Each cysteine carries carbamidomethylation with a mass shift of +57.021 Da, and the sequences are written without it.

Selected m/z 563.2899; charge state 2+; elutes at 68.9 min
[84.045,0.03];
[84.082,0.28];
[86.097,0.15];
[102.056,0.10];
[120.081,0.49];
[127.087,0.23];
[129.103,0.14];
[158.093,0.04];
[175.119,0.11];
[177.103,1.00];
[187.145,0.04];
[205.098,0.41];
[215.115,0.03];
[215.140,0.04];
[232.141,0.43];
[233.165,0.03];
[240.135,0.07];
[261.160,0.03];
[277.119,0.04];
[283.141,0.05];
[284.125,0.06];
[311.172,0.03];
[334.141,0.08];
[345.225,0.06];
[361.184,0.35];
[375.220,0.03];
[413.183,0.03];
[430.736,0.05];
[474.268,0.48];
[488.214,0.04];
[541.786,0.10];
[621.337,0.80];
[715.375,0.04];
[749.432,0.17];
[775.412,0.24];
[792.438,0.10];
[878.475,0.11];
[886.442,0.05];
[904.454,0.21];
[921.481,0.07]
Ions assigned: 175.119 is y1, 232.141 is y2, 361.184 is y3, 474.268 is y4, 621.337 is y5, 311.172 is y5²⁺, 792.438 is y6, 921.481 is y7, 205.098 is b2, 334.141 is b3, 158.093 is y1-NH3, 215.115 is y2-NH3, 775.412 is y6-NH3, 904.454 is y7-NH3, 488.214 is b4-NH3, 177.103 is a2, 233.165 is internal FL-CO, 261.160 is internal FL, 277.119 is internal FE, 84.045 is imm E-H2O, 86.097 is imm L/I, 102.056 is imm E, 120.081 is imm F
Ranking:
1. GFEK[Carbamyl]FLEGR	high, 90%
Modifications: carbamylation on K4 | Elemental formula: C51H76N14O15 | Precursor error: +3.4 ppm | Explained intensity: 77% | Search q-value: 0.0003 | Measured neutral mass: 1124.565 Da | Residues whose order the peaks leave open: G1-F2

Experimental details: Derived from Methanococcus maripaludis. The sample: strain: JJ (DSM 2067); genome: CP026606; material: cells; medium: McSe medium. Protease for the digest: trypsin. Spectra were acquired by HCD fragmentation; the instrument was Q Exactive.